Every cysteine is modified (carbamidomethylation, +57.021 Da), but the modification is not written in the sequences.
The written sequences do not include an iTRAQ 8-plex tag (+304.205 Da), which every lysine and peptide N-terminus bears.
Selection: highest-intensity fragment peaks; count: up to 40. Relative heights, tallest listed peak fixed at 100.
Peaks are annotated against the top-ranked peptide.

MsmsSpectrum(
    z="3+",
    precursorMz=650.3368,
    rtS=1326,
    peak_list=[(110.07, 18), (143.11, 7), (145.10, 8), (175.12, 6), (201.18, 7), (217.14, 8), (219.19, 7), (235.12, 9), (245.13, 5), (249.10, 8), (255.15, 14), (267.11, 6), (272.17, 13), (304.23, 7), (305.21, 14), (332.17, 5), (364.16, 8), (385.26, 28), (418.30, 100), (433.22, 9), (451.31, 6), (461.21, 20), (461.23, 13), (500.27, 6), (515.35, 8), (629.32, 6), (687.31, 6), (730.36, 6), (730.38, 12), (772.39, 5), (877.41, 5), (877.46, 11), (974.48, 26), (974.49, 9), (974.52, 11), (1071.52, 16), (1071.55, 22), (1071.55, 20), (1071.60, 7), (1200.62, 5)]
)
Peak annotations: 110.07 [imm H], 175.12 [y1], 235.12 [int PH], 245.13 [int PF], 249.10 [int HE-H2O], 255.15 [y2-NH3], 267.11 [int HE], 272.17 [y2], 305.21 [whole tag], 332.17 [int PPH], 364.16 [int PHE], 385.26 [y3], 418.30 [b1], 500.27 [y4], 515.35 [b2], 629.32 [y5], 730.38 [y6], 877.46 [y7], 974.49 [y8], 1071.55 [y9], 1200.62 [y10]
Candidates, best first:
- IPPHEPPFTEDLPR (prob. 99%)
Mods: only the fixed ones | Chemical formula: C83[13C]7H137N22[15N]O25 | Calculated mass: 1948.0361 Da | Bond coverage: 12 of 13 | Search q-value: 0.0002 | Protein match: PRISE-like Rossmann-fold domain-containing protein (Ahy_A05g022481, A0A445D0U4) | Location: 192-205 | Neutral mass: 1947.989 Da

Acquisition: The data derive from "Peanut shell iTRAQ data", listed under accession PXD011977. Material from Arachis hypogaea was analysed. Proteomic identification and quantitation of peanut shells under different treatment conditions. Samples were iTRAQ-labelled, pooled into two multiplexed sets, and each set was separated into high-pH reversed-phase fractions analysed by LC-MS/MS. The sample: run type: fraction series; material: shell; extract: high-pH reversed-phase peptide fraction; itraq channels: mixed treatment conditions. The digesting enzyme was trypsin. The peptides were measured on TripleTOF 5600.